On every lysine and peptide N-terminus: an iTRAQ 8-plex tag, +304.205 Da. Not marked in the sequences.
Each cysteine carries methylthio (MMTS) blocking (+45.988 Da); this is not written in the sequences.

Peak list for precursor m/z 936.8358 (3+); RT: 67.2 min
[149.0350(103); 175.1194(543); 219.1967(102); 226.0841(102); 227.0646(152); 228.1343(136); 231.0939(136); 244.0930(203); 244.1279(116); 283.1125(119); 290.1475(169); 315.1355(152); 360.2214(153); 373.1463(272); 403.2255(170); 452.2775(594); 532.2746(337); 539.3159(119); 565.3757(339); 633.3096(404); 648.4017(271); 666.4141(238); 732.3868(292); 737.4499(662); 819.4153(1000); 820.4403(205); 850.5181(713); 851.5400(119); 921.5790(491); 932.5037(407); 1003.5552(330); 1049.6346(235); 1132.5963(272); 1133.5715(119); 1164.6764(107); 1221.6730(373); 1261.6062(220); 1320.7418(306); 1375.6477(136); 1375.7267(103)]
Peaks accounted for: 175.1194 [y1 +R], 290.1475 [y2 +D], 403.2255 [y3 +L], 532.2746 [y4 +E], 633.3096 [y5 +T], 732.3868 [y6 +V], 819.4153 [y7 +S], 932.5037 [y8 +L], 1003.5552 [y9 +A], 1132.5963 [y10 +E], 1261.6062 [y11 +E], 1375.6477 [y12 +N], 452.2775 [b1 +F], 565.3757 [b2 +L], 666.4141 [b3 +T], 737.4499 [b4 +A], 850.5181 [b5 +L], 921.5790 [b6 +A], 1049.6346 [b7 +Q], 1164.6764 [b8 +D], 1221.6730 [b9 +G], 1320.7418 [b10 +V], 648.4017 [b3-H2O], 228.1343 [IN internal], 244.0930 [QD internal]
First choice: FLTALAQDGVINEEALSVTELDR
Posterior probability: 99%
Close rivals: n/a
Elemental formula: C116[13C]7H202N31[15N]O42 | Monoisotopic mass: 2807.4860 Da | Mass error: -0.1 ppm | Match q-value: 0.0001 | Observed mass: 2807.486 Da

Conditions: Species of origin: Homo sapiens. Sample conditions: strain: Calu-3; material: cells. Proteins were proteolysed with trypsin. Instrument: TripleTOF 5600.